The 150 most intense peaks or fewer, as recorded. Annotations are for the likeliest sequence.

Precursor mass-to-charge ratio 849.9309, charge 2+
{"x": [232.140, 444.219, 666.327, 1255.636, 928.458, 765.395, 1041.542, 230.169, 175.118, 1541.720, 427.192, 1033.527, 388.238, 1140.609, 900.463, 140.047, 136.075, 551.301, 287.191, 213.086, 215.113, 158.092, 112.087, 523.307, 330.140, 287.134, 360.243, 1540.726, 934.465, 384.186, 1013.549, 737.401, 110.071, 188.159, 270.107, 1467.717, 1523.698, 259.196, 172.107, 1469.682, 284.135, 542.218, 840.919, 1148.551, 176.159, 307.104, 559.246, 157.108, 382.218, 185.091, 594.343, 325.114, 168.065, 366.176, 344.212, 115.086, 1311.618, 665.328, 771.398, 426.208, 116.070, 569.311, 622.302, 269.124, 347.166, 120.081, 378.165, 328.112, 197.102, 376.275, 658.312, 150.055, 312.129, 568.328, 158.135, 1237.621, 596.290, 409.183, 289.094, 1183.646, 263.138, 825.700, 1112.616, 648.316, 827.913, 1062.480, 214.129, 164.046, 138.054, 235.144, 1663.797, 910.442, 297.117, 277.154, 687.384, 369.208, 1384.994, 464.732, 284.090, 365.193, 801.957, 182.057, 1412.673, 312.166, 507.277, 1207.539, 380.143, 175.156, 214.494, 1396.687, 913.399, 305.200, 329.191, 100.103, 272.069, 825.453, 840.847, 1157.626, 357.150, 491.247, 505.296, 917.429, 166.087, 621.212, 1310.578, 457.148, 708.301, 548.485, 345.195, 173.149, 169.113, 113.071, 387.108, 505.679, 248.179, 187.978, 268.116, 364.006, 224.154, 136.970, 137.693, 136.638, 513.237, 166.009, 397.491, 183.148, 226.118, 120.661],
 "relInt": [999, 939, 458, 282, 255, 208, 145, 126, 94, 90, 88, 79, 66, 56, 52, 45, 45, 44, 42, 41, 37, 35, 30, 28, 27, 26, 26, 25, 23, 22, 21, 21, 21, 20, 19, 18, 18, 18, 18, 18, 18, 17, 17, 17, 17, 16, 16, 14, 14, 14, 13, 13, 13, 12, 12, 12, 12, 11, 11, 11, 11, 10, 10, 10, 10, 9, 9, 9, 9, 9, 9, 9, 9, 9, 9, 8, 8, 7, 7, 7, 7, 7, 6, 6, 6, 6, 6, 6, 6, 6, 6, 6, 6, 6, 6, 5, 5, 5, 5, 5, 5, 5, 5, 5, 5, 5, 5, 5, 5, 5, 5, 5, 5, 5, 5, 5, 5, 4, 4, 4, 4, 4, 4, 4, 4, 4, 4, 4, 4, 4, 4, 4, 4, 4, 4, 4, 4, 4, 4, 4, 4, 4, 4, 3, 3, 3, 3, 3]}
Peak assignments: 175.118 = y(1) +R, 232.140 = y(2) +G, 347.166 = y(3) +D, 444.219 = y(4) +P, 559.246 = y(5) +D, 658.312 = y(6) +V, 771.398 = y(7) +I, 934.465 = y(8) +Y, 1033.527 = y(9) +V, 1148.551 = y(10) +D, 1311.618 = y(11) +Y, 1412.673 = y(12) +T, 287.191 = b(1) +(+229.16)-G, 388.238 = b(2) +T, 551.301 = b(3) +Y, 666.327 = b(4) +D, 765.395 = b(5) +V, 928.458 = b(6) +Y, 1041.542 = b(7) +I, 1140.609 = b(8) +V, 1255.636 = b(9) +D, 1467.717 = b(11) +PD, 157.108 = y(1)-H2O, 158.092 = y(1)-NH3, 214.129 = y(2)-H2O, 215.113 = y(2)-NH3, 330.140 = y(3)-NH3, 426.208 = y(4)-H2O, 427.192 = y(4)-NH3, 542.218 = y(5)-NH3, 917.429 = y(8)-NH3, 648.316 = b(4)-H2O, 910.442 = b(6)-H2O, 1237.621 = b(9)-H2O, 259.196 = a(1), 360.243 = a(2), 523.307 = a(3), 737.401 = a(5), 900.463 = a(6), 1013.549 = a(7), 1112.616 = a(8), 840.919 = prec-H2O^2+, 185.091 = int. DP-CO, 213.086 = int. DP, 235.144 = int. VY-CO, 263.138 = int. VY, 270.107 = int. PDG, 277.154 = int. YI, 328.112 = int. DPD, 378.165 = int. YDV, 380.143 = int. TYD, 491.247 = int. DVYI, 112.087 = Imm-R-NH3, 136.075 = Imm-Y, 230.169 = whole tag
What it could be:
* (+229.16)-GTYDVYIVDPDGR (prob. 99%)
Theoretical neutral mass: 1697.8464 Da | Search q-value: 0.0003 | Residues the ladder does not order: none

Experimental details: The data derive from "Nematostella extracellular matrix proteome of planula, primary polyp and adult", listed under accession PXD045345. Derived from Nematostella vectensis. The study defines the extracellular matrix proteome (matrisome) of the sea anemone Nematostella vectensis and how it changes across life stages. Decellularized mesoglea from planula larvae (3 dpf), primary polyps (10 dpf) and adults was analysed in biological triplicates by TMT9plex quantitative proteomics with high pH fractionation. Sample details: material: decellularized mesoglea (extracellular matrix). The peptides come from proteins digested with trypsin. The spectra were recorded on Q Exactive.